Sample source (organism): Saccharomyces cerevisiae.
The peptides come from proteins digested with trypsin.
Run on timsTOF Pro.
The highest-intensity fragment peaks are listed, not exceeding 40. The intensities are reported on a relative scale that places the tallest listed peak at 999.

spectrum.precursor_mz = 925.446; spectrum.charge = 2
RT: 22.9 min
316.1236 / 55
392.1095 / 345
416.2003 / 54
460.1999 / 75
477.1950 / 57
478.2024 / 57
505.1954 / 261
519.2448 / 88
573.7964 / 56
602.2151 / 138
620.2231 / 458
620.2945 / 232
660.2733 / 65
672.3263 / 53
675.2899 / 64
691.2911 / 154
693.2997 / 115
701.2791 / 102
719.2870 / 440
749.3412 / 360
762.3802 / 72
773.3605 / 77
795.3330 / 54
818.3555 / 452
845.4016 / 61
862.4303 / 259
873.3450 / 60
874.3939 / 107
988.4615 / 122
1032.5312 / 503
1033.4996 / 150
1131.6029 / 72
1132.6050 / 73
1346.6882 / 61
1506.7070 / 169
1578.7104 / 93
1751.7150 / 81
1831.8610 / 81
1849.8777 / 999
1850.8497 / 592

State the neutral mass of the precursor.
M = (m/z − 1.00728) × 2 = 1848.877 Da.

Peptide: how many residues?
16 residues long.

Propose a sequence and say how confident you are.
- DM(+15.99)ELDVVGLLETDTQR: 0.99

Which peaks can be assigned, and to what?
519.2448: y4
620.2945: y5
749.3412: y6
862.4303: y7
1032.5312: y9
1131.6029: y10
392.1095: b3
505.1954: b4
620.2231: b5
719.2870: b6
818.3555: b7
988.4615: b9
845.4016: y7-NH3
602.2151: b5-H2O
701.2791: b6-H2O
691.2911: a6
1849.8777: prec
1132.6050: y10 isotope

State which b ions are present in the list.
b3, b4, b5, b6, b7 and b9.

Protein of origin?
Protein CWH43 (CWH43, P25618), residues 709 to 724.

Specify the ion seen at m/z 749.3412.
The signal at m/z 749.3412 is annotated y6: the last 6 residues (ETDTQR), charge 1+.